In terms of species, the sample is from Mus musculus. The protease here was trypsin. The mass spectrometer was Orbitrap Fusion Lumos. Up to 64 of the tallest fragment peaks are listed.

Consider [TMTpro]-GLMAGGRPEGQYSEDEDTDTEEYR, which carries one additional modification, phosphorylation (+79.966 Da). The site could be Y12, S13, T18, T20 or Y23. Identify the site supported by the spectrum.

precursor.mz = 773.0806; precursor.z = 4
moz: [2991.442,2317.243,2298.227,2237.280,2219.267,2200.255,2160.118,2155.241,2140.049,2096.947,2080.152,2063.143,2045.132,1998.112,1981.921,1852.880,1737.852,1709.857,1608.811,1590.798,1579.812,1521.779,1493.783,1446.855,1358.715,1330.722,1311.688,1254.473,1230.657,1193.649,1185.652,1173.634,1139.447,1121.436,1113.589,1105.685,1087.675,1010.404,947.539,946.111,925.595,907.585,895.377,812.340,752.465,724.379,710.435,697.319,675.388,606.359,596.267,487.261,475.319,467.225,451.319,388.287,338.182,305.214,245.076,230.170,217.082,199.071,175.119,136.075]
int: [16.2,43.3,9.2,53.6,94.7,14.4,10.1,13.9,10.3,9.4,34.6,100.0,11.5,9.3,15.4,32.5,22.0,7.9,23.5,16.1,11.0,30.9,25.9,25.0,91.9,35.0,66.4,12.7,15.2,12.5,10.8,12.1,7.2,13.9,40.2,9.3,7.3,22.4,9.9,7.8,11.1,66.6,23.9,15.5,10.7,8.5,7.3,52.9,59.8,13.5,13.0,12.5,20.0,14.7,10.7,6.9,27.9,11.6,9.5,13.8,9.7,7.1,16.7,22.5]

The evidence from y5 at 697.319 and y6 at 812.340 fits T18 and not T20. Evidence: b13 at 1608.811, b14 at 1737.852 and b15 at 1852.880. Fits T18. Does not fit S13. The signal assigned to y2 at 338.182, y5 at 697.319 and y6 at 812.340 is compatible with T18 and not with Y23. The site is T18, and the peptide is written [TMTpro]-GLMAGGRPEGQYSEDEDT[Phospho]DTEEYR.

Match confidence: 99%
Assigned peaks: Y immonium at 136.075; y1 at 175.119; cleaved tag at 305.214; y2 at 338.182; y3 at 467.225; b2 at 475.319; y4 at 596.267; b3 at 606.359; y5 at 697.319; y6 at 812.340; y7-H3PO4 at 895.377; b7 at 947.539; y8-H3PO4 at 1010.404; y9-H3PO4 at 1139.447; b9 at 1173.634; b10 at 1230.657; y10-H3PO4 at 1254.473; a11 at 1330.722; b11 at 1358.715; a12 at 1493.783; b12 at 1521.779; b13-H2O at 1590.798; b13 at 1608.811; a14 at 1709.857; b14 at 1737.852; b15 at 1852.880; b16 at 1981.921; b17 at 2096.947